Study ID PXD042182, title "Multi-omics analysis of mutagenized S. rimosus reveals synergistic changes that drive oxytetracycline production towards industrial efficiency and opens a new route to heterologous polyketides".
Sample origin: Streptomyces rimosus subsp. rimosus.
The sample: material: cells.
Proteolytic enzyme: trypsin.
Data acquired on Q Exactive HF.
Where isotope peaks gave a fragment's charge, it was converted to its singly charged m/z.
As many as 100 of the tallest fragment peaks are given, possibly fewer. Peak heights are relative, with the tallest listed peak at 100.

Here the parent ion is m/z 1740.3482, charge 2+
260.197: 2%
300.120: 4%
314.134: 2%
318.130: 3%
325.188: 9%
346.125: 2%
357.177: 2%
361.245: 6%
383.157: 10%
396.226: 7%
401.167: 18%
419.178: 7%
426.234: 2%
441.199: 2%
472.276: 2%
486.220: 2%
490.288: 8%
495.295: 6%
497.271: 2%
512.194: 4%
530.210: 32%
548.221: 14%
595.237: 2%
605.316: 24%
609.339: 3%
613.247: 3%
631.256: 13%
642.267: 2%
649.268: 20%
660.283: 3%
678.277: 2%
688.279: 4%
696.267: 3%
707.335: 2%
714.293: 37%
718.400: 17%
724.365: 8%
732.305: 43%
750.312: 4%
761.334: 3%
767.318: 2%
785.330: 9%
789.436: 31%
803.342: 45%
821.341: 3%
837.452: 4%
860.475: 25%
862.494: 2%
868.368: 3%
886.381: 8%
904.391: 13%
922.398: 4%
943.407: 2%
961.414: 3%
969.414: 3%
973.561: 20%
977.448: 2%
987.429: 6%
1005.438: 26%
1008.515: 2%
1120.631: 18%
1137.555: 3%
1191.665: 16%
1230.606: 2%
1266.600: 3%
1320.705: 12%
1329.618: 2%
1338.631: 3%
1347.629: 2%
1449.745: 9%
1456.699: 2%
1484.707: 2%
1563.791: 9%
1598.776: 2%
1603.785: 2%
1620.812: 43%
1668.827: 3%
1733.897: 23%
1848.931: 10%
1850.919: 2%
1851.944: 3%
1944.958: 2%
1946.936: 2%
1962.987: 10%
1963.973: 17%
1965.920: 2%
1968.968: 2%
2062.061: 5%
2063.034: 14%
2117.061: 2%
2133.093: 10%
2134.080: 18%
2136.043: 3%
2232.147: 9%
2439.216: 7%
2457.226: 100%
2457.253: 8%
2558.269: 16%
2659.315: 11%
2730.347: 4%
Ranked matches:
* [Acetyl]-TSSTETTATTPQVAVNDIGNEEAFLAAIDETIK: 0.99
Monoisotopic mass: 3478.6839 Da
Precursor error: -0.6 ppm
Share of listed intensity explained: 65%
Cleavages seen: 27 of 32
Precursor neutral mass: 3478.682 Da
Order taken from the database: A8-T9, P11-Q12, A14-V15, I32-K33
Fragment annotation: 260.197 -> y2+, 300.120 -> b3-H2O+, 318.130 -> b3+, 325.188 -> int PQV, 346.125 -> int DET, 361.245 -> y3+, 396.226 -> int PQVA, 401.167 -> b4-H2O+, 419.178 -> b4+, 426.234 -> int TPQV, 472.276 -> y4-H2O+, 490.288 -> y4+, 495.295 -> int PQVAV, 530.210 -> b5-H2O+, 548.221 -> b5+, 605.316 -> y5+, 609.339 -> int PQVAVN, 631.256 -> b6-H2O+, 649.268 -> b6+, 718.400 -> y6+, 732.305 -> b7-H2O+, 750.312 -> b7+, 789.436 -> y7+, 803.342 -> b8-H2O+, 860.475 -> y8+, 904.391 -> b9-H2O+, 922.398 -> b9+, 973.561 -> y9+, 1005.438 -> b10-H2O+, 1120.631 -> y10+, 1191.665 -> y11+, 1320.705 -> y12+, 1329.618 -> b13-H2O+, 1347.629 -> b13+, 1449.745 -> y13+, 1563.791 -> y14+, 1603.785 -> y15-NH3+, 1620.812 -> y15+, 1668.827 -> y32++, 1733.897 -> y16+, 1848.931 -> y17+, 1944.958 -> y18-H2O+, 1962.987 -> y18+, 2133.093 -> y20+, 2134.080 -> y20+ 13C, 2232.147 -> y21+, 2439.216 -> y23-H2O+, 2457.253 -> y23+